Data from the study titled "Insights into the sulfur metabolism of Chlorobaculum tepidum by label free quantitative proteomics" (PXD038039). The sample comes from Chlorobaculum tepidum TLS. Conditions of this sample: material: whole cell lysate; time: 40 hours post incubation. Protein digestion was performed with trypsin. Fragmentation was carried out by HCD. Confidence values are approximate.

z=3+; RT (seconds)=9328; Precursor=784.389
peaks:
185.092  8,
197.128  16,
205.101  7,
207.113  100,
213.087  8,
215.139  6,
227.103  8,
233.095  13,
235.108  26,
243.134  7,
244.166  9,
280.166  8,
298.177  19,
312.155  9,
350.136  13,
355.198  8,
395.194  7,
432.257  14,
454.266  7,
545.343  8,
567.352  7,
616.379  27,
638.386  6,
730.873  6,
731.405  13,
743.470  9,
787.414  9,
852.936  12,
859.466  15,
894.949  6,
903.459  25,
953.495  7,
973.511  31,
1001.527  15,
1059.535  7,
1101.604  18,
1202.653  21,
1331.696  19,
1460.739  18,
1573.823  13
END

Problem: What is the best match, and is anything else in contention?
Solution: SFDPVTMLEETKNQDALGSLR
Reliability: 99%

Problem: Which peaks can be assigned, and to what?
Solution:
int DP-CO 185.092
int PV 197.128
int TM-CO 205.101
a2 207.113
int DP 213.087
int LE-CO 215.139
int TM 233.095
b2 235.108
int LE 243.134
int PVT-H2O 280.166
int PVT 298.177
int DPV 312.155
b3 350.136
y4 432.257
y5 545.343
y6 616.379
y13++ 730.873
y7 731.405
y14++ 787.414
y15++ 852.936
y8 859.466
y16-NH3++ 894.949
y16++ 903.459
y9 973.511
y18++ 1001.527
y10 1101.604
y11 1202.653
y12 1331.696
y13 1460.739
y14 1573.823

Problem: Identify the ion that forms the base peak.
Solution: m/z: 207.113 | Ion: a2 | Description: the first 2 residues (SF), charge 1+, minus CO

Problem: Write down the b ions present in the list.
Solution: b2 and b3.